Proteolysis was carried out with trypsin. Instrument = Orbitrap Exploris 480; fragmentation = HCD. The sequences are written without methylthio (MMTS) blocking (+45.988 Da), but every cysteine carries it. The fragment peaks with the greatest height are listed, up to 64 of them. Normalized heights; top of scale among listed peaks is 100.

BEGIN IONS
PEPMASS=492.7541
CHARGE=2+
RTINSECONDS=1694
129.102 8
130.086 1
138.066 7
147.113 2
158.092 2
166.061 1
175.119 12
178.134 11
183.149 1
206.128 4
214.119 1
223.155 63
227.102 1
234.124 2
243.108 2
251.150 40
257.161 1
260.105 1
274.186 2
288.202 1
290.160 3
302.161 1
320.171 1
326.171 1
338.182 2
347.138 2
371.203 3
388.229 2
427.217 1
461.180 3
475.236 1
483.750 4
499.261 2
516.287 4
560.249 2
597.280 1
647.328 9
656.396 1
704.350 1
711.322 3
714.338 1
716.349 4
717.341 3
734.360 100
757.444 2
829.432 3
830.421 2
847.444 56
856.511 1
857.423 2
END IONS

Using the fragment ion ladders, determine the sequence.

For the precursor at m/z 492.7541 in charge state 2+, the neutral mass is 983.494 Da.

y series, read from the C-terminus, starting from water plus a proton (19.018):
y1 175.119: +156.101 = R
y2 274.186: +99.067 = V
y3 388.229: +114.043 = N
y4 516.287: +128.058 = Q
y5 647.328: +131.041 = M
y6 734.360: +87.032 = S
y7 847.444: +113.084 = L/I
Spacing between the final y ion and MH+: 137.06 = H

b ladder (N-terminus first), start = proton (1.007):
b2 251.150: +250.143 = a gap (could be H + L/I, in either order)
b3 338.182: +87.032 = S
b5 597.280: +259.098 = a gap (could be M + Q, in either order)
b6 711.322: +114.042 = N
MH+ minus water minus the last b ion: 255.17 = a gap (could be R + V, in either order)

The match is HLSMQNVR (calculated mass 983.497 Da). Telling L from I takes more than these masses.

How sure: 99%
Fragment assignments: 175.119: y1; 274.186: y2; 388.229: y3; 516.287: y4; 647.328: y5; 734.360: y6; 847.444: y7; 251.150: b2; 338.182: b3; 597.280: b5; 711.322: b6; 158.092: y1-NH3; 257.161: y2-NH3; 371.203: y3-NH3; 499.261: y4-NH3; 716.349: y6-H2O; 829.432: y7-H2O; 830.421: y7-NH3; 320.171: b3-H2O; 223.155: a2; 483.750: precursor-H2O++; 214.119: int NV; 243.108: int QN; 260.105: int MQ; 347.138: int SMQ; 461.180: int SMQN